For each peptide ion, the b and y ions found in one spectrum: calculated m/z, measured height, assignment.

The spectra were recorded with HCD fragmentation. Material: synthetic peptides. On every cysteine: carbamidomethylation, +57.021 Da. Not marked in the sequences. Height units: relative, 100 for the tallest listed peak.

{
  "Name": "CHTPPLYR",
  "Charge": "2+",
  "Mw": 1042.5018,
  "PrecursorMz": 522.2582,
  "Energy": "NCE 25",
  "Mz": [175.119, 298.097, 399.145, 442.243, 548.319, 645.372, 746.420],
  "intensity": [100, 75, 44, 6, 3, 100, 49],
  "assignment": ["y1", "b2", "b3", "y7^2+", "y4", "y5", "y6"]
}

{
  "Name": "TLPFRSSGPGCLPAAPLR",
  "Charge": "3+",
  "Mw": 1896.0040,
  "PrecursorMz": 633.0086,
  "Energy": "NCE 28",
  "Mz": [175.119, 215.139, 312.695, 369.237, 385.256, 456.293, 526.289, 527.330, 580.779, 624.383, 637.322, 719.883, 737.467, 789.425, 793.417, 841.943, 846.447, 897.497, 898.485, 954.519, 1000.521, 1160.552, 1273.636],
  "intensity": [1, 14, 30, 3, 3, 4, 2, 6, 3, 82, 1, 1, 4, 1, 2, 100, 3, 1, 1, 1, 1, 4, 4],
  "assignment": ["y1", "b2", "y6^2+", "y7^2+", "y3", "y4", "y10^2+", "y5", "b11^2+", "y6", "b12^2+", "y14^2+", "y7", "b7", "y15^2+", "y16^2+", "b8", "y8", "y17^2+", "y9", "b10", "b11", "b12"]
}

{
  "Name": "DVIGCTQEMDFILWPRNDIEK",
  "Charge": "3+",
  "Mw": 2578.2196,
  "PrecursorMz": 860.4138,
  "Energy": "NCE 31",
  "Mz": [147.113, 215.103, 276.155, 328.187, 389.239, 529.275, 715.893, 773.407, 838.927, 871.463, 903.448, 967.477, 1018.001, 1057.542, 1098.017, 1126.527, 1170.627, 1183.069, 1283.711, 1430.779, 1545.806],
  "intensity": [22, 100, 11, 24, 18, 11, 11, 17, 41, 94, 44, 26, 54, 52, 20, 91, 34, 22, 10, 16, 15],
  "assignment": ["y1", "b2", "y2", "b3", "y3", "y8^2+", "y11^2+", "y12^2+", "y13^2+", "y7", "y14^2+", "y15^2+", "y16^2+", "y8", "y17^2+", "y18^2+", "y9", "y19^2+", "y10", "y11", "y12"]
}

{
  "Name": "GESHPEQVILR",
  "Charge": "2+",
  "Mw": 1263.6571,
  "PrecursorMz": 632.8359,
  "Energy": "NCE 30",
  "Mz": [175.119, 187.071, 288.203, 383.162, 401.287, 411.162, 427.758, 496.288, 500.355, 508.215, 539.804, 604.325, 628.414, 637.258, 757.457, 854.509, 864.385, 977.469, 991.568, 1078.600, 1090.553],
  "intensity": [6, 2, 2, 21, 2, 25, 4, 13, 2, 1, 16, 2, 4, 1, 4, 100, 3, 2, 2, 2, 2],
  "assignment": ["y1", "b2", "y2", "b7^2+", "y3", "b4", "y7^2+", "y8^2+", "y4", "b5", "y9^2+", "y10^2+", "y5", "b6", "y6", "y7", "b8", "b9", "y8", "y9", "b10"]
}

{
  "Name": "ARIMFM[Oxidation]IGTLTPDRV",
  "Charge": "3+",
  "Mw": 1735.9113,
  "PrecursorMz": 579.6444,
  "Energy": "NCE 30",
  "Mz": [118.086, 243.637, 274.187, 310.173, 383.691, 472.270, 486.267, 519.267, 587.315, 619.338, 700.399, 766.374, 801.446, 858.468, 879.458, 936.479, 971.552, 1037.527],
  "intensity": [18, 14, 11, 8, 41, 16, 100, 13, 92, 56, 33, 72, 30, 34, 20, 13, 11, 11],
  "assignment": ["y1", "y4^2+", "y2", "b5^2+", "b6^2+", "b4", "y4", "b9^2+", "y5", "b5", "y6", "b6", "y7", "y8", "b7", "b8", "y9", "b9"]
}

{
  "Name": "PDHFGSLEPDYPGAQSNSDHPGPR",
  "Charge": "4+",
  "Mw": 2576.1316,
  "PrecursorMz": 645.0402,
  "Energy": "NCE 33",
  "Mz": [175.119, 213.087, 213.627, 272.172, 277.622, 282.156, 321.138, 329.193, 339.670, 350.146, 377.680, 383.186, 389.183, 426.246, 440.207, 440.541, 442.201, 483.723, 490.727, 494.896, 497.214, 547.752, 548.241, 554.236, 563.305, 565.589, 583.271, 611.782, 629.772, 641.268, 660.308, 678.332, 741.840, 742.328, 743.338, 754.352, 765.364, 769.330, 799.353, 847.880, 879.407, 883.394, 912.401, 950.411, 966.439, 980.447, 1094.497, 1095.474, 1165.534, 1222.556, 1240.547, 1258.537, 1319.609],
  "intensity": [2, 45, 2, 3, 1, 3, 2, 4, 1, 8, 3, 1, 1, 44, 1, 52, 11, 5, 2, 6, 6, 4, 8, 4, 24, 11, 9, 26, 2, 13, 100, 3, 14, 10, 1, 13, 4, 1, 3, 10, 5, 26, 1, 1, 10, 1, 3, 11, 1, 3, 1, 4, 2],
  "assignment": ["y1", "b2", "y4^2+", "y2", "b5^2+", "y5^2+", "b6^2+", "y3", "y6^2+", "b3", "b7^2+", "y7^2+", "y11^3+", "y4", "y8^2+", "y13^3+", "b8^2+", "y9^2+", "b9^2+", "y14^3+", "b4", "y10^2+", "b10^2+", "b5", "y5", "y16^3+", "y11^2+", "y12^2+", "b11^2+", "b6", "y13^2+", "y6", "y14^2+", "b14^2+", "y21^3+", "b7", "y7", "b22^3+", "y15^2+", "y16^2+", "y8", "b8", "y17^2+", "b18^2+", "y9", "b9", "y10", "b10", "y11", "y12", "y23^2+", "b11", "y13"]
}

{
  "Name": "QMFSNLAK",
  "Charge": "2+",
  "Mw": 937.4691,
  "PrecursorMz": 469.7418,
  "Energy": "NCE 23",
  "Mz": [147.113, 218.150, 260.106, 331.234, 340.192, 405.713, 407.175, 445.277, 532.309, 679.377, 792.371, 810.418],
  "intensity": [23, 20, 14, 10, 64, 3, 3, 21, 76, 100, 1, 10],
  "assignment": ["y1", "y2", "b2", "y3", "y6^2+", "y7^2+", "b3", "y4", "y5", "y6", "b7", "y7"]
}

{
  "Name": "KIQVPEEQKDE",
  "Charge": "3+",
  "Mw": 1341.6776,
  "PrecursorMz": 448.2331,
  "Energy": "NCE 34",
  "Mz": [148.060, 185.626, 235.160, 242.186, 260.124, 263.087, 283.687, 324.645, 370.245, 391.182, 437.693, 469.313, 487.227, 519.241, 566.366, 598.320, 648.284, 695.409, 777.326, 824.451, 874.379],
  "intensity": [13, 3, 1, 7, 1, 9, 2, 1, 52, 40, 43, 100, 1, 15, 4, 1, 14, 8, 9, 1, 7],
  "assignment": ["y1", "b3^2+", "b4^2+", "b2", "y4^2+", "y2", "b5^2+", "y5^2+", "b3", "y3", "y7^2+", "b4", "y8^2+", "y4", "b5", "b10^2+", "y5", "b6", "y6", "b7", "y7"]
}